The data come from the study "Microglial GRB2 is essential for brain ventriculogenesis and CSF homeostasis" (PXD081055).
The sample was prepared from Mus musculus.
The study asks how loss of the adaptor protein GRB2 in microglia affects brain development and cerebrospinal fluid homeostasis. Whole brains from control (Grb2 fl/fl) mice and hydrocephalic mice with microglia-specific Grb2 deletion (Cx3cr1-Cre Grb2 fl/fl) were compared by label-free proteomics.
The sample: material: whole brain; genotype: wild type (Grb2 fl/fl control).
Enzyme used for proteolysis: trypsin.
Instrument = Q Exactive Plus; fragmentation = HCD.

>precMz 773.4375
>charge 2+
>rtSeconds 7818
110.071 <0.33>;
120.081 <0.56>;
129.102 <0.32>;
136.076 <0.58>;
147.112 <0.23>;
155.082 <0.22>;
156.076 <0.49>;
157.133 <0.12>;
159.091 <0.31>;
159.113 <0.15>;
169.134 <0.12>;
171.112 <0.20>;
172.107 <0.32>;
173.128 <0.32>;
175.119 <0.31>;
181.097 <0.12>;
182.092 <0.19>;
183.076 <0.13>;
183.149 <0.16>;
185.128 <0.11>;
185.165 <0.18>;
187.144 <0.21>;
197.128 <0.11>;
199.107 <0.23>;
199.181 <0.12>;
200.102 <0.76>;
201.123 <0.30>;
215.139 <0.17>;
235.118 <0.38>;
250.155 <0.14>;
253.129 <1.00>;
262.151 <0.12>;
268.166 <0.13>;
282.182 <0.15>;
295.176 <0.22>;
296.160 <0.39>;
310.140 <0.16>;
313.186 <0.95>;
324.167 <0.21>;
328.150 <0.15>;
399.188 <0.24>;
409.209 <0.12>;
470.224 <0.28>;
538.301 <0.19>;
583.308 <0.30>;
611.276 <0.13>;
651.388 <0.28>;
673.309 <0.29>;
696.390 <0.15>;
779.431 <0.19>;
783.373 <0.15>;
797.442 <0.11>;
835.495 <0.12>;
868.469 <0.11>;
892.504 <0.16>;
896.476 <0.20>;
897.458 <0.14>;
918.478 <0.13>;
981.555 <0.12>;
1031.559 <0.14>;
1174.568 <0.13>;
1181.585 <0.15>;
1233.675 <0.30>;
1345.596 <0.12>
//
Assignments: y1 (156.076); y2 (253.129); y3 (324.167); y5 (538.301); y6 (651.388); y8 (835.495); y12 (1233.675); b2 (200.102); b3 (313.186); y2-H2O (235.118); b2-H2O (182.092); b2-NH3 (183.076); b3-H2O (295.176); b3-NH3 (296.160); a2 (172.107); int. ALP (282.182); int. PTE-H2O (310.140); int. PTE (328.150); int. PTEA (399.188); int. PTEAA (470.224); int. PTEAAI (583.308); H immonium (110.071)
Candidate: QALPTEAAILTLAPH (0.99)
Modifications: none | Monoisotopic mass: 1544.8562 Da | Precursor error: +2.7 ppm | Intensity explained: 48% | Neutral mass: 1544.860 Da | Termini: one end was not made by the enzyme